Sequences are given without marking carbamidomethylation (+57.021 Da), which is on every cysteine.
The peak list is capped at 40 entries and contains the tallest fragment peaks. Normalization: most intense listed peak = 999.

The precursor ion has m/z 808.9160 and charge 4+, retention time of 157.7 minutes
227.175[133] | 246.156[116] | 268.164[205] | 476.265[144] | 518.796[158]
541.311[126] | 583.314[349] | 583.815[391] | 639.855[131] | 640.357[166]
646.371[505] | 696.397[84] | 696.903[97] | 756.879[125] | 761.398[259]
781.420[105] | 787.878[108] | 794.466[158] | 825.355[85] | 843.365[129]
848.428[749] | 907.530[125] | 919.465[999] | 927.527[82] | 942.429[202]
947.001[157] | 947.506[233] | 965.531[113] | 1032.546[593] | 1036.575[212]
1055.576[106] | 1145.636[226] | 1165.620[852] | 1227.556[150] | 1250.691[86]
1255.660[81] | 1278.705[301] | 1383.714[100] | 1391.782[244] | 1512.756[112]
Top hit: VDHEQSFVVADIPGLIEGAAEGAGLGHQFLR
Confidence: 0.90
PTMs: none
Share of listed intensity explained: 21%
Bond coverage: 9 of 30
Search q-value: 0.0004
From protein: GTPase Obg (obg, Q1LIQ0)
Observed mass: 3231.635 Da
Residues whose order the peaks leave open: V1-F7, V9-D11, P13-I16, G18-A19, A20-E21, G22-A23, G24-R31
Explained peaks:
m/z 583.815: y11-H2O++
m/z 756.879: y15++
m/z 825.355: b7-H2O
m/z 843.365: b7
m/z 927.527: y8
m/z 942.429: b8
m/z 947.001: y19++
m/z 947.506: y19++ isotope
m/z 1055.576: y10
m/z 1227.556: b11
m/z 1255.660: y12
m/z 1383.714: y14
m/z 1512.756: y15

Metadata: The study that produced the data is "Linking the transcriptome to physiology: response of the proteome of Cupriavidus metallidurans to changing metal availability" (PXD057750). This sample is of Cupriavidus metallidurans CH34 origin. Conditions of this sample: medium: Tris-buffered mineral salt medium with sodium gluconate. The digestion used trypsin. Instrument used: Orbitrap Exploris 480. Fragmentation used: HCD.